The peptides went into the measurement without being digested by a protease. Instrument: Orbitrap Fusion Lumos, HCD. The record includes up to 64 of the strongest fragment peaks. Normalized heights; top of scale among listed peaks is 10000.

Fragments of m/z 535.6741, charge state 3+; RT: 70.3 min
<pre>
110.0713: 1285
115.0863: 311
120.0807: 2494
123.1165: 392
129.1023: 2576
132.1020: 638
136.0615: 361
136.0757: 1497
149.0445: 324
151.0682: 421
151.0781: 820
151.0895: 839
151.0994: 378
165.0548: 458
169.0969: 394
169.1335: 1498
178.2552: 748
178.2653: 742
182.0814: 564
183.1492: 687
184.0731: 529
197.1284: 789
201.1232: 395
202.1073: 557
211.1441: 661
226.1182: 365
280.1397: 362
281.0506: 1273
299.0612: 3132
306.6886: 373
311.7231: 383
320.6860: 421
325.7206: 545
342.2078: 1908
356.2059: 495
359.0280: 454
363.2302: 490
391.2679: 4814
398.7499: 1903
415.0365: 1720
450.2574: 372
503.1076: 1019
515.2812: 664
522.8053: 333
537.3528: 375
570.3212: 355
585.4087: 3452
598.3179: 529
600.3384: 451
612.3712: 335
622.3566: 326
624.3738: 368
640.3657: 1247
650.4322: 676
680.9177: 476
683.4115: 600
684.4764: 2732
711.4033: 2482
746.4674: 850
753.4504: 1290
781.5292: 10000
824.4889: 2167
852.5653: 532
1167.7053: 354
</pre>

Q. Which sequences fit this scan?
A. IPVKSDIAPVARLLI, 99%

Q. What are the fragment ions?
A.
132.1020,y1 +I
585.4087,y5
684.4764,y6 +V
781.5292,y7 +P
391.2679,y7 2+
852.5653,y8 +A
1167.7053,y11 +SDI
746.4674,y14 2+ +PVK
211.1441,b2 +IP
640.3657,b6
320.6860,b6 2+
753.4504,b7 +I
824.4889,b8 +A
624.3738,b12 2+
680.9177,b13 2+ +L
622.3566,b6-H2O
183.1492,a2
612.3712,a6
169.0969,internal-AP
169.1335,internal-PV-CO
197.1284,internal-PV
537.3528,internal-PVARL
650.4322,internal-PVARLL

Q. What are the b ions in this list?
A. b2, b6, b7, b8, b12 and b13.

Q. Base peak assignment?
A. The signal at m/z 781.5292 is annotated y7: the last 7 residues (PVARLLI), charge 1+.